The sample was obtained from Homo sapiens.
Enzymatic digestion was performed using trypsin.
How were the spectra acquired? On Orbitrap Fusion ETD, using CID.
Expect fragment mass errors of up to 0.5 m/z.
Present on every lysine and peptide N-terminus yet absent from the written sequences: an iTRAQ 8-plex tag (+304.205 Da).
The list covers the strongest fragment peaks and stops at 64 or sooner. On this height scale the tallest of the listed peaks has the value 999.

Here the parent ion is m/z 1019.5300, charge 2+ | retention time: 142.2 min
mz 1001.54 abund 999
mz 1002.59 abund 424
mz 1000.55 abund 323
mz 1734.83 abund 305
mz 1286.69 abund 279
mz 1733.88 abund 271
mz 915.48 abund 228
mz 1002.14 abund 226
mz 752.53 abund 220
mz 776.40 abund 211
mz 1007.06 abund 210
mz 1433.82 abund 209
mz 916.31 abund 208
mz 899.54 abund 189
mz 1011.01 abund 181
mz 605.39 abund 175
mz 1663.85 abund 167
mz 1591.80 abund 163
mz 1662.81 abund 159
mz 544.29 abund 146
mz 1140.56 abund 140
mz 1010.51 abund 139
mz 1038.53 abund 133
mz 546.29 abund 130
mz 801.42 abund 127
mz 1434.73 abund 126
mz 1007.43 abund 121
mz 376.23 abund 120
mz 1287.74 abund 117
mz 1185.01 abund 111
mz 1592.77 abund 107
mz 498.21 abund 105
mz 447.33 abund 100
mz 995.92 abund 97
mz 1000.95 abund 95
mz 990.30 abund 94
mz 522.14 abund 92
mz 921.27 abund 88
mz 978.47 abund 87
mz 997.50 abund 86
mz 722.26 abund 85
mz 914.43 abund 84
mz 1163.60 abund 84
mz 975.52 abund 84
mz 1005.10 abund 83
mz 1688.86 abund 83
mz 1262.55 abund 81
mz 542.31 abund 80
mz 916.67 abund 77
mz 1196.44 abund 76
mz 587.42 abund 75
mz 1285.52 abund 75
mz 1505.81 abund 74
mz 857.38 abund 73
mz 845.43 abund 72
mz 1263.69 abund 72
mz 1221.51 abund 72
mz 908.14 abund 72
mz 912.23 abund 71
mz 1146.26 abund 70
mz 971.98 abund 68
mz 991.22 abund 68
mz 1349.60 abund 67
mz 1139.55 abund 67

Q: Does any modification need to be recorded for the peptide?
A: No reportable modification.

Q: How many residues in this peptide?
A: Number of residues: 16.

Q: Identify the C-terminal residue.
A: R, arginine.

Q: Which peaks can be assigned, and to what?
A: 376.23 [b1+]; 447.33 [b2+]; 587.42 [b4-H2O+]; 605.39 [b4+]; 752.53 [b5+]; 776.40 [y7+]; 857.38 [y8-H2O+]; 899.54 [b6+]; 1000.55 [b7+]; 1010.51 [p-H2O++]; 1038.53 [y9+]; 1139.55 [y10+]; 1163.60 [b8+]; 1286.69 [y11+]; 1287.74 [y11+ 13C]; 1349.60 [b10+]; 1433.82 [y12+]; 1434.73 [y12+ 13C]; 1591.80 [y14+]; 1592.77 [y14+ 13C]; 1662.81 [y15+]; 1663.85 [y15+ 13C]

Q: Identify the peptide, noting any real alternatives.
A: AASAFFTYVSLSQEGR (very strong, 99%)

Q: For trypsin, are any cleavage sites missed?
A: There are none.

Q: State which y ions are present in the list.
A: y7, y9, y10, y11, y12, y14 and y15.

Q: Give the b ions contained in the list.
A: b1, b2, b4, b5, b6, b7, b8 and b10.